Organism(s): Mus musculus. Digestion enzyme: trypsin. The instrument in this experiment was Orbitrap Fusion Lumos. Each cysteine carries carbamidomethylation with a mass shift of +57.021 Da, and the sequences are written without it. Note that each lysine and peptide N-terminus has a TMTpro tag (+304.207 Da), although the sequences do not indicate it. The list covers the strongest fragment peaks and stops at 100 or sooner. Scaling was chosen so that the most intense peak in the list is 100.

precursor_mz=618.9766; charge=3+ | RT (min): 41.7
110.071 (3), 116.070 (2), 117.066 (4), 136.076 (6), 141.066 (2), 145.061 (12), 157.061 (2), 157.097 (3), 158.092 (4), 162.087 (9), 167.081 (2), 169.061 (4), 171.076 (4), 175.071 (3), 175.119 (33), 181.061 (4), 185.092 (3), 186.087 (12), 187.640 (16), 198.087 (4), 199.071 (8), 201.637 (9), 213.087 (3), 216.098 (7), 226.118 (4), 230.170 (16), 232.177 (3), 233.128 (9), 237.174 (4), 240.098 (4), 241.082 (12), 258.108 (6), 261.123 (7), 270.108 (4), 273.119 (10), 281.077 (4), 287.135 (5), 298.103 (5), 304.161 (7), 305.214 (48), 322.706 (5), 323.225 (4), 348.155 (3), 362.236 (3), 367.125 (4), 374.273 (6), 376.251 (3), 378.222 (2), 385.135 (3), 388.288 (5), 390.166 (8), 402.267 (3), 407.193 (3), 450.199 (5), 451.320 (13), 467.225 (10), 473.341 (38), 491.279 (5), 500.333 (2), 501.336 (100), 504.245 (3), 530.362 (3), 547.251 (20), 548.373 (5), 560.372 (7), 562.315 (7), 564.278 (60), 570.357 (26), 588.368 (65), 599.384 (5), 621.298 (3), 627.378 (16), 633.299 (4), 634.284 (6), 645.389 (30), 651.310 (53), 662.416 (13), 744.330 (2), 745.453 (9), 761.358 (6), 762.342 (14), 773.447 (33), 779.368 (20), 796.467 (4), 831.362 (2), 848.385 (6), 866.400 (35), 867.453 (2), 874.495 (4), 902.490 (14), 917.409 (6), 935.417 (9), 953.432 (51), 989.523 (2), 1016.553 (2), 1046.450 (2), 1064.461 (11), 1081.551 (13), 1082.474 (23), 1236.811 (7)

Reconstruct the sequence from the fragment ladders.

Given a precursor m/z of 618.9766 and a charge of 3+, the neutral mass equals 1853.908 Da.

Starting from water plus a proton (19.018), the y series reads from the C-terminus:
y1 175.119: +156.101 = R
y2 304.161: +129.042 = E
y3 467.225: +163.064 = Y
y4 564.278: +97.053 = P
y5 651.310: +87.032 = S
y6 779.368: +128.058 = Q
y7 866.400: +87.032 = S
y8 953.432: +87.032 = S
y9 1082.474: +129.042 = E
How far from the last y ion to MH+? 772.44 = an open gap

b series, N-terminal residue first, counted from a proton (1.007):
b1 402.267: +401.260 = P with the terminal +304.21
b2 501.336: +99.069 = V
b3 588.368: +87.032 = S
b4 645.389: +57.021 = G
b5 773.447: +128.058 = Q
b6 902.490: +129.043 = E
b7 989.523: +87.033 = S

The matching peptide is PVSGQESSQSPYER; 1853.908 Da is its calculated mass.

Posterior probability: 99%
Annotation:
y_1 175.119
y_2 304.161
y_3 467.225
y_4 564.278
y_5 651.310
y_6 779.368
y_7 866.400
y_8 953.432
y_9 1082.474
y_11^2 634.284
b_1 402.267
b_2 501.336
b_3 588.368
b_4 645.389
b_5 773.447
b_6 902.490
b_7 989.523
y_1-NH3 158.092
y_2-NH3 287.135
y_3-NH3 450.199
y_4-NH3 547.251
y_5-H2O 633.299
y_6-H2O 761.358
y_6-NH3 762.342
y_7-H2O 848.385
y_8-H2O 935.417
y_9-H2O 1064.461
b_3-H2O 570.357
b_4-H2O 627.378
a_1 374.273
a_2 473.341
a_3 560.372
a_5 745.453
a_6 874.495
int SG-CO 117.066
int SG 145.061
int SS-H2O 157.061
int SP-CO 157.097
int SP-H2O 167.081
int SS 175.071
int SP 185.092
int GQ 186.087
int SQ-H2O 198.087
int SQ 216.098
int PY-CO 233.128
int QE-H2O 240.098
int QE 258.108
int PY 261.123
int SGQ 273.119
int SPY 348.155
int PYE 390.166
immonium Y 136.076
whole tag 305.214